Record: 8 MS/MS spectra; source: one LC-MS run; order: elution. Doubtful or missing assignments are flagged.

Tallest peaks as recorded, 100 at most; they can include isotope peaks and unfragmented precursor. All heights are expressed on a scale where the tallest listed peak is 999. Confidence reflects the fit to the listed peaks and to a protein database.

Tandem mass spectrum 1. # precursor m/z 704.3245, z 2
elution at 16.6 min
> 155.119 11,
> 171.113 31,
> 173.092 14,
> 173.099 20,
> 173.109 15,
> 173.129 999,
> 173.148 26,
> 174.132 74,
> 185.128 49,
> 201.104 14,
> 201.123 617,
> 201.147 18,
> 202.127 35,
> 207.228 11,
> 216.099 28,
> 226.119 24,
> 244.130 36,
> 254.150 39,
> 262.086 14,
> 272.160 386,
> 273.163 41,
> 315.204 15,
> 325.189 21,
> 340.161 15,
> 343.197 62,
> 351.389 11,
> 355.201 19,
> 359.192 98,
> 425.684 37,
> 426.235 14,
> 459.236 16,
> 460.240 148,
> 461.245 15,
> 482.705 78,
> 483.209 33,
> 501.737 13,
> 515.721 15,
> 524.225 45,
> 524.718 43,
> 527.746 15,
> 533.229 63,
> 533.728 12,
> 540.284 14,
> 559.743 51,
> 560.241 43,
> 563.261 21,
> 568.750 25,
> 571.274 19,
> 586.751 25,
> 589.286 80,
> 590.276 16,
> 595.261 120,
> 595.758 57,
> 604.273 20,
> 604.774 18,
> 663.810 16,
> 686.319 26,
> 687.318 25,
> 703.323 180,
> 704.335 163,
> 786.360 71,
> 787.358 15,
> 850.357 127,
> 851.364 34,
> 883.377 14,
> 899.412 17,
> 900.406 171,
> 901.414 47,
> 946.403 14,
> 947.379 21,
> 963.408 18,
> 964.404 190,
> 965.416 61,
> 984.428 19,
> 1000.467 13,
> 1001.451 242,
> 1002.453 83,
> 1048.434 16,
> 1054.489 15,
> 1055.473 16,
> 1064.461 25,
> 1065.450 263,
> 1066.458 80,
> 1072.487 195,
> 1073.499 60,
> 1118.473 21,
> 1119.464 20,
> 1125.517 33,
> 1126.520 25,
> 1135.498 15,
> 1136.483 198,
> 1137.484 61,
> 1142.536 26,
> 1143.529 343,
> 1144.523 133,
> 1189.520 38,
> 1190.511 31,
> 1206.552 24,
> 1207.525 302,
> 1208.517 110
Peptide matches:
* TVAATNM[Oxidation]NETSSR[Label:13C(6)15N(4)], 0.99
Monoisotopic mass: 1406.6335 Da
Intensity explained: 85%
Bond coverage: 10 of 12
Order taken from the database: T1-V2, M7-N8
Peaks accounted for: 171.11 [VA internal], 173.09 [AT internal], 173.13 [a2], 174.13 [a2 M+1], 185.13 [y1], 201.12 [b2], 202.13 [b2 M+1], 216.10 [TN internal], 226.12 [AAT-18 internal], 244.13 [AAT internal], 254.15 [b3-18], 262.09 [NM[Oxidation] internal], 272.16 [b3], 273.16 [b3 M+1], 315.20 [a4], 325.19 [b4-18], 343.20 [b4], 359.19 [y3], 425.68 [y7^2], 426.24 [b5-18], 460.24 [y4], 461.25 [y4 M+1], 482.71 [y8^2], 483.21 [y8^2 M+1], 524.23 [y9-18^2], 524.72 [y9-17^2], 533.23 [y9^2], 533.73 [y9^2 M+1], 559.74 [y10-18^2], 560.24 [y10-18^2 M+1], 568.75 [y10^2], 571.27 [y5-18], 589.29 [y5], 595.26 [y11-18^2], 595.76 [y11-18^2 M+1], 786.36 [y7-64], 787.36 [y7-64 M+1], 850.36 [y7], 851.36 [y7 M+1], 900.41 [y8-64], 901.41 [y8-64 M+1], 947.38 [y8-17], 964.40 [y8], 1001.45 [y9-64], 1002.45 [y9-64 M+1], 1048.43 [y9-17], 1065.45 [y9], 1066.46 [y9 M+1], 1072.49 [y10-64], 1073.50 [y10-64 M+1], 1118.47 [b11-18], 1136.48 [b11], 1137.48 [b11 M+1], 1143.53 [y11-64], 1144.52 [y11-64 M+1], 1189.52 [y11-18], 1207.53 [y11], 1208.52 [y11 M+1]

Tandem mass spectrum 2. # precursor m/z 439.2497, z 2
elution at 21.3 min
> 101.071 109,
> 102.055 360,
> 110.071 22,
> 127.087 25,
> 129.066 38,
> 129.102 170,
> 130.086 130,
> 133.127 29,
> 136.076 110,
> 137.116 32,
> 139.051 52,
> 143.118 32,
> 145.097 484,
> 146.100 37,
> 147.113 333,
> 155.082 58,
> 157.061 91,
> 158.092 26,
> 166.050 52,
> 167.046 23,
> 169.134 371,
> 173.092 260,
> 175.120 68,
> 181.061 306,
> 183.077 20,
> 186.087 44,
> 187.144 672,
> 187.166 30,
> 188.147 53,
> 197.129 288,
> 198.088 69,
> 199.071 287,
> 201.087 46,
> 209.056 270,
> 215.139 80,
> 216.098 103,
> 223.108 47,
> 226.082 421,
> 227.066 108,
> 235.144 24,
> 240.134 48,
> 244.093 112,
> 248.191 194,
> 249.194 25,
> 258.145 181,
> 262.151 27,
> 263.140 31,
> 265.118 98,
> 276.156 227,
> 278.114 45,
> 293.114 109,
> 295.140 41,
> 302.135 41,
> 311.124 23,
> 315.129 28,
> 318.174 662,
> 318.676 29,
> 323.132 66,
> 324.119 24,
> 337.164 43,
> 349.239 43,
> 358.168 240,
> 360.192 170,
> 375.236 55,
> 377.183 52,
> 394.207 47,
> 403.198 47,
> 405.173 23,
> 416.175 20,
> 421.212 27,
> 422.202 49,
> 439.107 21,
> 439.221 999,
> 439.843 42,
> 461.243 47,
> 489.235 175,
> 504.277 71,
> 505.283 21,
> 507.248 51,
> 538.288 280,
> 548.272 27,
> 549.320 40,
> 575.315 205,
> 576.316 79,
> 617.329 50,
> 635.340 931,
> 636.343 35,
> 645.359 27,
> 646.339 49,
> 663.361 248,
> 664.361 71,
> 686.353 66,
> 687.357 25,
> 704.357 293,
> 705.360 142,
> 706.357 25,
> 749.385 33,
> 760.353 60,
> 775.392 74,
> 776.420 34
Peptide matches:
* TLNAETPK[Label:2H(4)], 0.65
* anything else, 0.35
Peaks accounted for: 102.06 [imm(E)], 133.13 [y1-18], 187.14 [a2], 188.15 [a2 M+1], 197.13 [b2-18], 215.14 [b2], 248.19 [y2], 249.19 [y2 M+1], 349.24 [y3], 549.32 [y5], 646.34 [y6-17], 663.36 [y6], 664.36 [y6 M+1]

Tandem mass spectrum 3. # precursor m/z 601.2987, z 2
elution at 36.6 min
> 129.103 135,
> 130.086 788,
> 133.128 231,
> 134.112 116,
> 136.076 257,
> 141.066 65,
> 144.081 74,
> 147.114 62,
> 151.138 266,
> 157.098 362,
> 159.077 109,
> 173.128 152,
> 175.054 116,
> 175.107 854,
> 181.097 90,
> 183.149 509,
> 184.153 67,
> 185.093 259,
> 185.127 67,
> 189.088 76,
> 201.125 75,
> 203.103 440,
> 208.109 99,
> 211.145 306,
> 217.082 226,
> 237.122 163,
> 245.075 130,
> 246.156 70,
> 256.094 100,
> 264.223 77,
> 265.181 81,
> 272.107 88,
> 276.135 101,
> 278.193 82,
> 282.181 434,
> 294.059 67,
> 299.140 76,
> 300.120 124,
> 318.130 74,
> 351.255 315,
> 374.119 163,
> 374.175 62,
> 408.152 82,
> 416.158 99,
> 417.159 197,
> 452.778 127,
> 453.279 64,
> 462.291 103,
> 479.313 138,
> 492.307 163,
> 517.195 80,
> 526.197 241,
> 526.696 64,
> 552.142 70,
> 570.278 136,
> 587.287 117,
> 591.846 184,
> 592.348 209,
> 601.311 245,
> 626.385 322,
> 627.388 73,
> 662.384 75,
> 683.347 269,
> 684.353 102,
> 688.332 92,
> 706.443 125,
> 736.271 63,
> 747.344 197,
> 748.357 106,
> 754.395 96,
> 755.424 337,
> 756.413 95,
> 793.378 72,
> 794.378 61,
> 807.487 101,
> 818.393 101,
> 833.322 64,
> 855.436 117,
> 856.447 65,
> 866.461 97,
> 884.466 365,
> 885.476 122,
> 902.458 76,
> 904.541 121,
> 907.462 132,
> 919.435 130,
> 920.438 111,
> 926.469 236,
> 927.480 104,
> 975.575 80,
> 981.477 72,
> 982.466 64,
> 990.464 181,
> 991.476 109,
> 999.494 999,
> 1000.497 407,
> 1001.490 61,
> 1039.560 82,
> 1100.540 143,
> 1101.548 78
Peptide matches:
* TTDEEFQSLK[Label:2H(4)], 0.99
Monoisotopic mass: 1200.5812 Da
Intensity explained: 38%
Bond coverage: 9 of 9
Protein: Golgin subfamily A member 4 (GOLGA4, Q13439)
Residues: 1180-1189
Order taken from the database: none
Peaks accounted for: 133.13 [y1-18], 134.11 [y1-17], 151.14 [y1], 175.11 [a2], 185.09 [b2-18], 203.10 [b2], 264.22 [y2], 300.12 [b3-18], 318.13 [b3], 351.26 [y3], 374.12 [DEE internal], 462.29 [y4-17], 479.31 [y4], 626.39 [y5], 627.39 [y5 M+1], 755.42 [y6], 866.46 [y7-18], 884.47 [y7], 885.48 [y7 M+1], 981.48 [y8-18], 982.47 [y8-17], 999.49 [y8], 1000.50 [y8 M+1], 1100.54 [y9], 1101.55 [y9 M+1]

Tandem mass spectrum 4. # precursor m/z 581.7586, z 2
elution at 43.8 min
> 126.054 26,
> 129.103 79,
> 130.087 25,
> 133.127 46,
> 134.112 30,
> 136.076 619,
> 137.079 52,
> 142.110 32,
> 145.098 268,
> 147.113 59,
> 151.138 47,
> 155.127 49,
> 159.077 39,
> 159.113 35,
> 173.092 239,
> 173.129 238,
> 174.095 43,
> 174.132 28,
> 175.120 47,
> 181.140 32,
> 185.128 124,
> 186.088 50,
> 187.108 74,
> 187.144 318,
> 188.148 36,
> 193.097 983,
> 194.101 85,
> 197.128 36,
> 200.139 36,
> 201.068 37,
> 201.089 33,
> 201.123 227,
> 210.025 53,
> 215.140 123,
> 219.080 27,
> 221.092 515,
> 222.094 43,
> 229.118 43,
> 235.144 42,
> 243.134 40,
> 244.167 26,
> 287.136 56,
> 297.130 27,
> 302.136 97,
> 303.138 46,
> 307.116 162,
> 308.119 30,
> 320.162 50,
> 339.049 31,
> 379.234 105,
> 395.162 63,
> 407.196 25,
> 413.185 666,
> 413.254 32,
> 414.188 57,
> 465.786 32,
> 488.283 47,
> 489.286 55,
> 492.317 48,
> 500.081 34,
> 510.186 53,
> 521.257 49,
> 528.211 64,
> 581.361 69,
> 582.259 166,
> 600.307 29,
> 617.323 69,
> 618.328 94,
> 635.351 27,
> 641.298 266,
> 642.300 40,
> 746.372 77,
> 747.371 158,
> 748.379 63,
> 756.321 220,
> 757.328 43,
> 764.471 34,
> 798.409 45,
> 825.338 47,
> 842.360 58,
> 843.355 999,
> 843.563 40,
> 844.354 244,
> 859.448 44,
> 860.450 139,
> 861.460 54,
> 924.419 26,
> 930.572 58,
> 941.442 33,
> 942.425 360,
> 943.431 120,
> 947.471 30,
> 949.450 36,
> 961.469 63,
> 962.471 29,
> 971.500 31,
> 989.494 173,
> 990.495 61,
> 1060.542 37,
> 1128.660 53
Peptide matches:
* GYVSDIDC[+125.0477]R[+10.0083], 0.90
Protein: Glutamate--cysteine ligase catalytic subunit (GCLC, P48506)
Residues: 288-296
Peaks accounted for: 136.08 [imm(Y)], 137.08 [imm(Y) M+1], 159.11 [VS-28 internal], 185.13 [y1], 187.11 [VS internal], 193.10 [a2], 194.10 [a2 M+1], 201.12 [DI-28 internal], 221.09 [b2], 222.09 [b2 M+1], 229.12 [DI internal], 302.14 [VSD internal], 303.14 [VSD internal M+1], 320.16 [b3], 407.20 [b4], 413.19 [y2], 414.19 [y2 M+1], 528.21 [y3], 641.30 [y4], 642.30 [y4 M+1], 756.32 [y5], 757.33 [y5 M+1], 825.34 [y6-18], 843.36 [y6], 844.35 [y6 M+1], 924.42 [y7-18], 942.43 [y7], 943.43 [y7 M+1]

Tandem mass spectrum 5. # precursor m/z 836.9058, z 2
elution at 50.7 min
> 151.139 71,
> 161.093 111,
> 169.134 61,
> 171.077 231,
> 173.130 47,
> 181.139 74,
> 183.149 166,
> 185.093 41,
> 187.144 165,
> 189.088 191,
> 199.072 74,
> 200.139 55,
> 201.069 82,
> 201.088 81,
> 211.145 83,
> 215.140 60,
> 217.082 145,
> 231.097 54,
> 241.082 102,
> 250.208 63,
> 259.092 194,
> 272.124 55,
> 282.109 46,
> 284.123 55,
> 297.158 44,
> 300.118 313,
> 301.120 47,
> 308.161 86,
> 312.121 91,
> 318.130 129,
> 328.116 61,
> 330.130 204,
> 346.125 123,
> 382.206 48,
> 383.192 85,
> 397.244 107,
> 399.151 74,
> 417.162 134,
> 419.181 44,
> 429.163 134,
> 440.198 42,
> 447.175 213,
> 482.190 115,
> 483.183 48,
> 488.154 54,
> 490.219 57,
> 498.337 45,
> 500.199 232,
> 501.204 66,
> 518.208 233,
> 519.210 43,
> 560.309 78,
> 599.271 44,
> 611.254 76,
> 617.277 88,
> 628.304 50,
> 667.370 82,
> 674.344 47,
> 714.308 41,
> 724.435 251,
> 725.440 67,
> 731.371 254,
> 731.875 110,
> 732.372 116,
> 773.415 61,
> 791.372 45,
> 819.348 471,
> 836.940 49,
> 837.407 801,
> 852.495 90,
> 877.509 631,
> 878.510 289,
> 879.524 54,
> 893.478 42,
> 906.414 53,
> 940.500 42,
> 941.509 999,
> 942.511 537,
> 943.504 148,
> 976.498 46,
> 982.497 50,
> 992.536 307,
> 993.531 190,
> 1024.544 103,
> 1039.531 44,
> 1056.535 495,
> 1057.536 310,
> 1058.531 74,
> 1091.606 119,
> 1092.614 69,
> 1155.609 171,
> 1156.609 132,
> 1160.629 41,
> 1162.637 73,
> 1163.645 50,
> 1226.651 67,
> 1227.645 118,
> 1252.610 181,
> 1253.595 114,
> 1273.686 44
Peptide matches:
* TSEEAVDPLGNYM[Oxidation]VK[Label:2H(4)], 0.99
Monoisotopic mass: 1671.7964 Da
Intensity explained: 61%
Bond coverage: 12 of 14
Protein: Sperm-associated antigen 5 (SPAG5, Q96R06)
Residues: 114-128
Order taken from the database: T1-S2, P8-L9
Peaks accounted for: 151.14 [y1], 161.09 [a2], 171.08 [b2-18], 189.09 [b2], 250.21 [y2], 300.12 [b3-18], 301.12 [b3-18 M+1], 312.12 [EEA-18 internal], 318.13 [b3], 328.12 [SEE-18 internal], 330.13 [EEA internal], 346.13 [SEE internal], 383.19 [AVDP internal], 397.24 [y3], 417.16 [SEEA internal], 419.18 [a4], 429.16 [b4-18], 447.18 [b4], 490.22 [a5], 500.20 [b5-18], 501.20 [b5-18 M+1], 518.21 [b5], 519.21 [b5 M+1], 560.31 [y4], 599.27 [b6-18], 617.28 [b6], 667.37 [y6-64], 674.34 [y5], 714.31 [b7-18], 731.37 [y6], 732.37 [y6 M+1], 877.51 [y8-64], 878.51 [y8-64 M+1], 941.51 [y8], 942.51 [y8 M+1], 992.54 [y9-64], 993.53 [y9-64 M+1], 1056.54 [y9], 1057.54 [y9 M+1], 1058.53 [y9 M+2], 1091.61 [y10-64], 1092.61 [y10-64 M+1], 1155.61 [y10], 1156.61 [y10 M+1], 1162.64 [y11-64], 1163.65 [y11-64 M+1], 1226.65 [y11]

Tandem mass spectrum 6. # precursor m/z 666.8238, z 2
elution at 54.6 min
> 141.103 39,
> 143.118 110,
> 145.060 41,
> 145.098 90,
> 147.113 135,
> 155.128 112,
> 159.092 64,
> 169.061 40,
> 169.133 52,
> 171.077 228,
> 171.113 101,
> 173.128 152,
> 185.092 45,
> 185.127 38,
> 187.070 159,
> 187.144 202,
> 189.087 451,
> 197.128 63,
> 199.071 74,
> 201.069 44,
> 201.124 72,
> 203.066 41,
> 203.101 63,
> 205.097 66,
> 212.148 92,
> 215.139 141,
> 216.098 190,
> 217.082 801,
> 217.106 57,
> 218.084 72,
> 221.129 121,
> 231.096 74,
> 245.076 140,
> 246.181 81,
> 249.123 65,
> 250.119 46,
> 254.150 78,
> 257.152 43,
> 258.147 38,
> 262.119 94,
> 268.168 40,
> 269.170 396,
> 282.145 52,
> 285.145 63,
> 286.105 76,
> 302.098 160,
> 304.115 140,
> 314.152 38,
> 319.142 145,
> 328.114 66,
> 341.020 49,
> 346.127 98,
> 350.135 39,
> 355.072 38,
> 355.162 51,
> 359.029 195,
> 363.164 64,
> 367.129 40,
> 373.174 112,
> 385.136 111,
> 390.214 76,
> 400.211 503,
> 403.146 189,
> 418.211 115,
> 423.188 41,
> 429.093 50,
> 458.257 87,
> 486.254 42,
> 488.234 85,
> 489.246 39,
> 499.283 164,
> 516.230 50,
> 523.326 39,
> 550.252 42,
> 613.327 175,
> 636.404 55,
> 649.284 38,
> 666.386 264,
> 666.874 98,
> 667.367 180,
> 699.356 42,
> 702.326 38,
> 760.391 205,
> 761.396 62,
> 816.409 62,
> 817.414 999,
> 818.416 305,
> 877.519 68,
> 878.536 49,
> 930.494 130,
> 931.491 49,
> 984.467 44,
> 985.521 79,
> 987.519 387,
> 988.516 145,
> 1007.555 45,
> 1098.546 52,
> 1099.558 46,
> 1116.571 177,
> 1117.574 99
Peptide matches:
* TDEGLGFNVMGGK[Label:13C(6)15N(2)], 0.99
Monoisotopic mass: 1331.6271 Da
Intensity explained: 60%
Bond coverage: 11 of 12
Protein: Protein lin-7 homolog A (LIN7A, O14910)
Residues: 114-126
Order taken from the database: T1-D2
Peaks accounted for: 143.12 [GL-28 internal], 155.13 [y1], 169.06 [EG-18 internal], 171.11 [GL internal], 187.07 [EG internal], 189.09 [a2], 199.07 [b2-18], 205.10 [GF internal], 212.15 [y2], 217.08 [b2], 218.08 [b2 M+1], 245.08 [DE internal], 262.12 [FN internal], 269.17 [y3], 302.10 [DEG internal], 319.14 [GFN internal], 328.11 [b3-18], 346.13 [b3], 385.14 [b4-18], 400.21 [y4], 403.15 [b4], 418.21 [GFNV internal], 488.23 [a5], 499.28 [y5], 516.23 [b5], 613.33 [y6], 760.39 [y7], 761.40 [y7 M+1], 817.41 [y8], 818.42 [y8 M+1], 930.49 [y9], 931.49 [y9 M+1], 987.52 [y10], 988.52 [y10 M+1], 1098.55 [y11-18], 1099.56 [y11-18 M+1], 1116.57 [y11], 1117.57 [y11 M+1]

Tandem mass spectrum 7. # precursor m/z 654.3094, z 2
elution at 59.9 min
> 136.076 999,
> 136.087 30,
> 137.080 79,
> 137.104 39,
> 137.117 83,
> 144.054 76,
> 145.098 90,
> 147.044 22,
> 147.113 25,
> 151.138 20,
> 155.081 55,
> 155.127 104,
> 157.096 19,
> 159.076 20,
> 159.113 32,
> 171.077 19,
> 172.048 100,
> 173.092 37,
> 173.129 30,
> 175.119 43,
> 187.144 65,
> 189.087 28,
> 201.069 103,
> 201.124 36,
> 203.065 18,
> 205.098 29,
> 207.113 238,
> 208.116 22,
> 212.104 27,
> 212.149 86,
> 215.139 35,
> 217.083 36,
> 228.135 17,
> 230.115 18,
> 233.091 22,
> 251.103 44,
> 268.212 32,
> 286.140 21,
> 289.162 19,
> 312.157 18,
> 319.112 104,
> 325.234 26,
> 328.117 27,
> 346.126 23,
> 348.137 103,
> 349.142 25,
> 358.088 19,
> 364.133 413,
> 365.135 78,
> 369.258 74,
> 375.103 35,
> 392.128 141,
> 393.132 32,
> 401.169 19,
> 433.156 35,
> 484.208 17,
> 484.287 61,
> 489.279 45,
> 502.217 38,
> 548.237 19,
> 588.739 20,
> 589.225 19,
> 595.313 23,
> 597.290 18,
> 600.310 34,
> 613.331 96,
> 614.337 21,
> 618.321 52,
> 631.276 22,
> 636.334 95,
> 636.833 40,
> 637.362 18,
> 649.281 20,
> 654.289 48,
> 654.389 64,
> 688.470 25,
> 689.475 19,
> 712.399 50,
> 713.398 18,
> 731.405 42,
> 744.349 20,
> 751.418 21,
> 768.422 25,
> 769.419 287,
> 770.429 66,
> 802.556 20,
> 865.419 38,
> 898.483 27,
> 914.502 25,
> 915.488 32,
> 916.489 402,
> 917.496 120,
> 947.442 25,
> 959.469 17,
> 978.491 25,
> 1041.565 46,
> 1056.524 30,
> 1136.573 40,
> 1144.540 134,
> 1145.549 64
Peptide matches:
* YC[+125.0477]FGVEDTLK[+8.0142], 0.90
Protein: Eukaryotic peptide chain release factor subunit 1 (ETF1, P62495)
Residues: 301-310
Peaks accounted for: 136.08 [imm(Y)], 137.08 [imm(Y) M+1], 137.12 [y1-18], 155.13 [y1], 157.10 [GV internal], 187.14 [TL-28 internal], 189.09 [DT-28 internal], 205.10 [FG internal], 215.14 [TL internal], 217.08 [DT internal], 268.21 [y2], 286.14 [GVE internal], 328.12 [EDT-18 internal], 346.13 [EDT internal], 364.13 [a2], 365.14 [a2 M+1], 369.26 [y3], 392.13 [b2], 393.13 [b2 M+1], 401.17 [GVED internal], 433.16 [C[+125.0477]FG internal], 484.29 [y4], 613.33 [y5], 614.34 [y5 M+1], 712.40 [y6], 713.40 [y6 M+1], 769.42 [y7], 770.43 [y7 M+1], 898.48 [y8-18], 916.49 [y8], 917.50 [y8 M+1], 1144.54 [y9], 1145.55 [y9 M+1]

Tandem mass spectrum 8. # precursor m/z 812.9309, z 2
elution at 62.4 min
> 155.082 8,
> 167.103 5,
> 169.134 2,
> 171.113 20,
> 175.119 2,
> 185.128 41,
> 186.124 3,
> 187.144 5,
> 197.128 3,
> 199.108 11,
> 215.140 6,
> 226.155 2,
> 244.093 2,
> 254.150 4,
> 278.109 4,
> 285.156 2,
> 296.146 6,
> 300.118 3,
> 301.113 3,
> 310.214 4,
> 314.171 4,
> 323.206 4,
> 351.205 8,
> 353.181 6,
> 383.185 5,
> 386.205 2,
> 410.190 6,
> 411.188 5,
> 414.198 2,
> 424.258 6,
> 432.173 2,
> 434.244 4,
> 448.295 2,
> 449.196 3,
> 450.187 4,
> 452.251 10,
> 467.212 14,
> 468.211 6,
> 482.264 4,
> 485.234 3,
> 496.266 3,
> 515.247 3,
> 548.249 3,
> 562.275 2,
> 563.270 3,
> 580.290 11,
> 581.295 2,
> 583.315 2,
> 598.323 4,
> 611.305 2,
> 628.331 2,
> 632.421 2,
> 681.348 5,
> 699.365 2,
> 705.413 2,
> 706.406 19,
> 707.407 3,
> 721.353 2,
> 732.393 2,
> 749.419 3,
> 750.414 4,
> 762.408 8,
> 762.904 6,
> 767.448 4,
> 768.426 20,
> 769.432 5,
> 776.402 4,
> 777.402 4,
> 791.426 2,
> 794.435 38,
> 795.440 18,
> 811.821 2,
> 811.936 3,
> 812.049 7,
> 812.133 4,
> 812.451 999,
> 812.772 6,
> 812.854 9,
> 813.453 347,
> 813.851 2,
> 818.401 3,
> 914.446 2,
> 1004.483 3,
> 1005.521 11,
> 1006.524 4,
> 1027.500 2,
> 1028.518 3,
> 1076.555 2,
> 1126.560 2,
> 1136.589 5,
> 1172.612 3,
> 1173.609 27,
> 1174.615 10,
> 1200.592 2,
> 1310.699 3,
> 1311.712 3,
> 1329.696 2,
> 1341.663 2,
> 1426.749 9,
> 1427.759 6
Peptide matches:
* TPPGVPAPSDPLLC[+125.0477]K[+8.0142], 0.90
Protein: RNA-binding motif, single-stranded-interacting protein 2 (RBMS2, Q15434)
Residues: 202-216
Peaks accounted for: 171.11 [a2], 199.11 [b2], 254.15 [PGV internal], 300.12 [PSD internal], 351.21 [PPGV internal], 353.18 [b4], 383.19 [y2], 424.26 [a5], 434.24 [b5-18], 452.25 [b5], 468.21 [PAPSD internal], 496.27 [y3], 628.33 [y11-17^2], 706.41 [y5], 707.41 [y5 M+1], 762.41 [y14^2], 762.90 [y14^2 M+1], 1005.52 [y8], 1006.52 [y8 M+1], 1076.56 [y9], 1173.61 [y10], 1174.62 [y10 M+1], 1329.70 [y12], 1426.75 [y13], 1427.76 [y13 M+1]

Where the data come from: This sample is of Homo sapiens origin. Experimental condition: strain: HAP1; material: cells; dose: 5 µM; time: 4 hours; extract: diGly (ubiquitin remnant) peptide enrichment. Digestion of the proteins employed trypsin. Instrument: Q Exactive Plus, HCD.